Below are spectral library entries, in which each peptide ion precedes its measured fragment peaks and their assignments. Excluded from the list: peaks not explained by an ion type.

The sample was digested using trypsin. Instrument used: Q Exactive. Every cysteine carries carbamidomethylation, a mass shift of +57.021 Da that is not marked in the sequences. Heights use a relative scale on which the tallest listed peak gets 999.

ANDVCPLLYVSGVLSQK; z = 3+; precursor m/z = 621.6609
129.102 213 y1-H2O
130.087 74 y1-NH3
136.076 999 immonium Y
147.113 77 y1
169.061 99 b2-NH3
183.150 76 int. PL-CO
187.108 78 int. VS
201.123 91 int. LS
211.144 131 int. PL
230.078 57 int. ND
275.172 66 y2
301.115 116 b3
324.229 60 int. PLL
362.204 290 y3
371.175 69 int. CPL
475.289 72 y4
631.377 228 y6
718.411 586 y7
770.350 66 b7
817.477 90 y8
883.438 67 b8
980.538 118 y9
Assignment confidence: 99%

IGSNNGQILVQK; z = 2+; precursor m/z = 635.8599
101.071 960 immonium Q
129.103 947 y1-H2O
130.087 589 y1-NH3
143.118 117 a2
147.113 797 y1
171.113 705 b2
202.082 100 int. SN
227.176 129 int. IL
228.135 287 int. VQ
240.134 184 b3-H2O
257.161 524 y2-H2O
258.145 999 b3
275.171 467 y2
299.171 102 int. GQI
374.240 599 y3
487.324 648 y4
526.226 143 b6-NH3
600.407 362 y5
767.370 94 b8-NH3
785.487 461 y7
899.527 110 y8
900.536 117 y8 13C
1100.603 152 y10
Assignment confidence: 99%

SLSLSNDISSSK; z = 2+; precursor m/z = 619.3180
86.097 336 immonium L/I
87.056 45 immonium N
129.102 74 y1-H2O
130.086 38 y1-NH3
147.113 65 y1
173.129 999 a2
201.123 318 b2
234.145 15 y2
270.145 137 b3-H2O
288.155 102 b3
317.109 26 int. SND
321.176 57 y3
408.208 125 y4
430.193 11 int. LSND
521.294 48 y5
636.319 16 y6
750.363 62 y7
837.395 205 y8
950.480 53 y9
1037.511 175 y10
Assignment confidence: 99%

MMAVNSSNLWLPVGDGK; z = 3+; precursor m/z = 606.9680
129.102 280 y1-H2O
130.087 52 y1-NH3
143.118 184 int. AV-CO
147.113 132 y1
159.092 999 immonium W
169.134 185 int. PV-CO
171.113 133 int. AV
197.129 49 int. PV
202.082 66 int. NS
204.134 292 y2
235.093 161 a2
263.088 132 b2
319.161 42 y3
334.125 212 b3
369.177 174 int. PVGD
376.183 330 y4
405.199 40 a4
433.193 43 b4
475.252 51 y5
554.292 44 y6-H2O
572.304 785 y6
634.266 43 b6
667.375 47 y7-H2O
685.389 183 y7
871.467 70 y8
Assignment confidence: 99%

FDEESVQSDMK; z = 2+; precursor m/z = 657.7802
101.071 26 immonium Q
102.055 65 immonium E
104.053 21 immonium M
120.081 999 immonium F
129.102 85 y1-H2O
130.086 30 y1-NH3
147.113 87 y1
217.082 18 int. ES
228.134 16 int. VQ
231.097 14 int. EE-CO
235.108 217 a2
241.082 21 int. EE-H2O
245.077 92 int. DE
259.093 24 int. EE
263.103 267 b2
278.153 106 y2
331.125 18 int. QSD
374.118 16 int. DEE
392.145 50 b3
393.181 44 y3
480.212 65 y4
590.260 25 y5-H2O
591.244 60 y5-NH3
608.271 105 y5
707.338 57 y6
794.371 178 y7
923.414 90 y8
1052.453 71 y9
1167.480 54 y10
Assignment confidence: 99%